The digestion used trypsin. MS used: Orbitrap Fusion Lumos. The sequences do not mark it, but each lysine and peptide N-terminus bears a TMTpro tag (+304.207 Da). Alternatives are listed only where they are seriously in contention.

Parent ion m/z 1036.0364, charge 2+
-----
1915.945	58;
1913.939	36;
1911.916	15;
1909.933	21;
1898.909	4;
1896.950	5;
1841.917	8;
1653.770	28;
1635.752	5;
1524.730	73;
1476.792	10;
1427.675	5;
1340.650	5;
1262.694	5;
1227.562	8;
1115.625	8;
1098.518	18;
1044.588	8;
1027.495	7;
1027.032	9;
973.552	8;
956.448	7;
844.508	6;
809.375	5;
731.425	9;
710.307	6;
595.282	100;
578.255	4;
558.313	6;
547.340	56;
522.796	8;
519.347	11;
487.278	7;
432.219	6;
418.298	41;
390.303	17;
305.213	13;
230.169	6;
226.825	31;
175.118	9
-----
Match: IEPSLEAAFVDYGAER
Confidence in the match: firm, 99%
Chemical formula: C87[13C]7H144N20[15N]2O30
Calculated mass: 2070.0594 Da
Precursor mass error: -0.6 ppm
Bond coverage: 13 of 15
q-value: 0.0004
Neutral mass: 2070.058 Da
Order taken from the database: G13-E15
Peak annotations:
-----
1915.945	58 ?;
1913.939	36 ?;
1911.916	15 ?;
1909.933	21 ?;
1898.909	4 ?;
1896.950	5 b15;
1841.917	8 ?;
1653.770	28 y15;
1635.752	5 y15-H2O;
1524.730	73 y14;
1476.792	10 b11;
1427.675	5 y13;
1340.650	5 y12;
1262.694	5 b9;
1227.562	8 y11;
1115.625	8 b8;
1098.518	18 y10;
1044.588	8 b7;
1027.495	7 ?;
1027.032	9 parent-H2O²⁺;
973.552	8 b6;
956.448	7 y8;
844.508	6 b5;
809.375	5 y7;
731.425	9 b4;
710.307	6 y6;
595.282	100 y5;
578.255	4 y5-NH3;
558.313	6 ?;
547.340	56 b2;
522.796	8 ?;
519.347	11 a2;
487.278	7 ?;
432.219	6 y4;
418.298	41 b1;
390.303	17 a1;
305.213	13 cleaved tag;
230.169	6 ?;
226.825	31 ?;
175.118	9 y1
-----